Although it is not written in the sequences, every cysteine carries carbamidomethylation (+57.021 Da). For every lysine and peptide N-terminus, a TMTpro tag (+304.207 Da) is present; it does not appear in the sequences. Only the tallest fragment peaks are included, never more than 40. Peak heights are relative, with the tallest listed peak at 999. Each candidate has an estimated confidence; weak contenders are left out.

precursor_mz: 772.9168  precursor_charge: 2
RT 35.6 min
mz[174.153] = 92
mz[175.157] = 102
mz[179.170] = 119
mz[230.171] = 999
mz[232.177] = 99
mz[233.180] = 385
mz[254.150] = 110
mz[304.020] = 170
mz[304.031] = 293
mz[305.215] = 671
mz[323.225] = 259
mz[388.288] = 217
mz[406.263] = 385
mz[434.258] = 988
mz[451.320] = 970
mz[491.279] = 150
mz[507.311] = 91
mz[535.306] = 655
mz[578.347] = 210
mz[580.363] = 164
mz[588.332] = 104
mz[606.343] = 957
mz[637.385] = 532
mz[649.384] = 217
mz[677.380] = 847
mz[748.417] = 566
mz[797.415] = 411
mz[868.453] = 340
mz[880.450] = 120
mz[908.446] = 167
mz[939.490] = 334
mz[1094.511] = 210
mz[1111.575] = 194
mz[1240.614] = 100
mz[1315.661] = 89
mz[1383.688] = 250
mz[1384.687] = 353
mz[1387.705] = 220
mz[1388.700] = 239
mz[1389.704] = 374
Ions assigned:
y1 +K	451.320
y2 +E	580.363
y3 +G	637.385
y4 +C	797.415
y5 +A	868.453
y6 +A	939.490
y8 +TA	1111.575
b1 +E	434.258
b2 +T	535.306
b3 +A	606.343
b4 +A	677.380
b5 +A	748.417
b6 +C	908.446
b8 +GE	1094.511
b3-H2O	588.332
a1	406.263
a2	507.311
a3	578.347
a4	649.384
a6	880.450
cleaved tag	305.215
Leading candidate: ETAAACGEK
Probability correct: 99%
Modifications: only the fixed ones
Share of listed intensity explained: 66%
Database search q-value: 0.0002

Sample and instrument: Organism: Rattus norvegicus. Sample conditions: strain: Wistar (RjHan:WI), male; material: liver; fraction: 1. Proteolysis was carried out with trypsin. These are HCD spectra acquired on Q Exactive HF.